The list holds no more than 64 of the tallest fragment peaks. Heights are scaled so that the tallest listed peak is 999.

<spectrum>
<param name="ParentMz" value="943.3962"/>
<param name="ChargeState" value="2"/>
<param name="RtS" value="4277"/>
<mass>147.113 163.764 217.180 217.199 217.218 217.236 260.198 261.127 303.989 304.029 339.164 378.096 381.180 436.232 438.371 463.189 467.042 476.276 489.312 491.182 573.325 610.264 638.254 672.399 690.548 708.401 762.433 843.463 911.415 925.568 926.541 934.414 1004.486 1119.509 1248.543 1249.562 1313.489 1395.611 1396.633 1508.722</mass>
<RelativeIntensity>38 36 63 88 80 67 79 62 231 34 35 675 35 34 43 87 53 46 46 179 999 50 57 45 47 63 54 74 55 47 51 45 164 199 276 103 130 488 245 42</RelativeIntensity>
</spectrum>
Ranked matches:
1. DDM(ox)IFEDC(cam)GN(deam)VPSELK - highly likely, 95%
Mods: oxidation on M3, carbamidomethylation on C8 and deamidation on N10
Monoisotopic mass: 1884.7757 Da
Precursor error: +1.1 ppm
Intensity explained: 69%
Bonds covered: 10 of 15
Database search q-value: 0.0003
Precursor neutral mass: 1884.778 Da
Order not shown by the fragments: D1-M3, C8-N10, S13-E14
Identified fragments:
573.325,y5+
378.096,b3+
1395.611,y12+
1248.543,y11+
1119.509,y10+
491.182,b4+
1004.486,y9+
1313.489,b11+
463.189,a4+
260.198,y2+
261.127,M(ox)I internal
638.254,b5+
476.276,y4+
934.414,precursor-H2O++
672.399,y6+
1508.722,y13+
147.113,y1+

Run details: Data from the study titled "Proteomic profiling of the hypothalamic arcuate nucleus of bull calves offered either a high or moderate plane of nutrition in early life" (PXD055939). In terms of species, the sample is from Bos taurus. Conditions of this sample: material: hypothalamic arcuate nucleus. Protease: trypsin. The spectra come from Q Exactive HF, and fragmentation was by HCD.